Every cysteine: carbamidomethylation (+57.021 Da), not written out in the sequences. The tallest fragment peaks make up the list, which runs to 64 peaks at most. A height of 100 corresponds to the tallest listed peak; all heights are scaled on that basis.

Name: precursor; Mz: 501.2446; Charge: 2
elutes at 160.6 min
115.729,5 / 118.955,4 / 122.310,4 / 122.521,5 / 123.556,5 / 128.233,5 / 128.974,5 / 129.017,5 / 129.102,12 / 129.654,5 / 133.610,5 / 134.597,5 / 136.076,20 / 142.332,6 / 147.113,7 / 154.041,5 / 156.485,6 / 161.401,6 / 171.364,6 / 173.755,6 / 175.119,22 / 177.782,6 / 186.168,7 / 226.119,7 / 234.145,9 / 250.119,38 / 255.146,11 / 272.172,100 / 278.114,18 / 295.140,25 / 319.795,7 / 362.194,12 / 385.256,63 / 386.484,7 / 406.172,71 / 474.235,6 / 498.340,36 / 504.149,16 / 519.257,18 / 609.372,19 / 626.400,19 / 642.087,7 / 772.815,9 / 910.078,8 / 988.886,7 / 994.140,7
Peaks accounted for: y1 +R (175.119) | y2 +P (272.172) | y3 +L (385.256) | y4 +L (498.340) | y5 +Q (626.400) | b4 (504.149) | y2-NH3 (255.146) | y5-NH3 (609.372) | b3-H3PO4 (278.114) | b4-H3PO4 (406.172) | b5-H3PO4 (519.257) | int. PQ (226.119)
Ranking:
1. (pyro)-QS(ph)PQLLPR - high
Molecular formula: C41H69N12O15P
Monoisotopic mass: 1000.4743 Da
Error: +0.3 ppm
Bonds covered: 5 of 7
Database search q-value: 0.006
Protein's organism: Mus musculus
Precursor neutral mass: 1000.475 Da

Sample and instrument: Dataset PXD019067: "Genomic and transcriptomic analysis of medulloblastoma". Organism(s): Mus musculus. Primary cerebellar neural progenitor cells, trypsin digestion, phosphopeptide analysis; nano-LC (EASY-nLC 1200, PepMap C18, 260 min gradient) on Orbitrap Fusion Lumos, data-dependent HCD MS/MS, label-free; PEAKS Studio 8.5. Conditions of this sample: material: cerebellar neural progenitor cells (primary culture); extract: phosphopeptides. The peptides result from digestion with trypsin.